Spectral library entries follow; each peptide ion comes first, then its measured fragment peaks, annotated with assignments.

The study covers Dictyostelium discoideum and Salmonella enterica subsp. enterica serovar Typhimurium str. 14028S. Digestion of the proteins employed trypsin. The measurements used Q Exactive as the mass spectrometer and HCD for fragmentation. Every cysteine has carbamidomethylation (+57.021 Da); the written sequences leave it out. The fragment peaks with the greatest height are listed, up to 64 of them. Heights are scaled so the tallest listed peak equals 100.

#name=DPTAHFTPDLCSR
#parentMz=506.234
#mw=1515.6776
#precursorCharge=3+
Peak m/z|Height|annotation
110.071|34.6|immonium H
119.049|3.2|
120.080|56.7|immonium F
129.101|19.1|
130.086|8.3|
132.081|3.2|
136.075|18.2|
143.117|27.3|
147.112|11.7|
159.091|3.6|
167.054|3.7|
167.080|3.4|
173.128|4.0|
175.119|20.1|y(1)
177.102|60.8|
178.052|3.4|
181.108|3.5|AH-CO internal
185.091|39.2|a(2)
195.076|3.2|b(2)-H2O
199.108|3.2|PT internal
199.179|10.5|
209.102|9.2|AH internal
210.024|7.2|
213.086|31.9|b(2)
215.138|3.7|
233.163|3.3|
245.164|9.3|
256.201|13.3|
262.150|13.8|y(2)
268.134|3.4|y(4)++
279.101|3.4|
279.132|28.5|
285.133|11.3|HF internal
290.185|75.8|
292.137|3.3|TAH-H2O internal
301.058|4.8|
310.148|15.3|TAH internal
328.161|4.1|
359.152|3.4|
374.174|47.0|y(6)++
386.177|7.3|HFT internal
407.202|11.0|PTAH internal
419.992|8.7|
422.179|39.2|y(3)
457.222|6.5|
522.233|14.2|b(5)
535.263|58.9|y(4)
566.765|14.2|y(9)++
598.361|7.2|
637.304|4.3|
650.290|41.4|y(5)
669.289|10.6|b(6)
669.397|4.1|
677.323|3.6|
693.292|3.3|
694.348|100.0|
725.378|8.1|
727.332|9.1|
747.215|3.3|
747.341|76.8|y(6)
770.340|10.1|b(7)
840.404|3.7|
848.386|14.9|y(7)
995.442|11.2|y(8)
END
Certainty: 0.99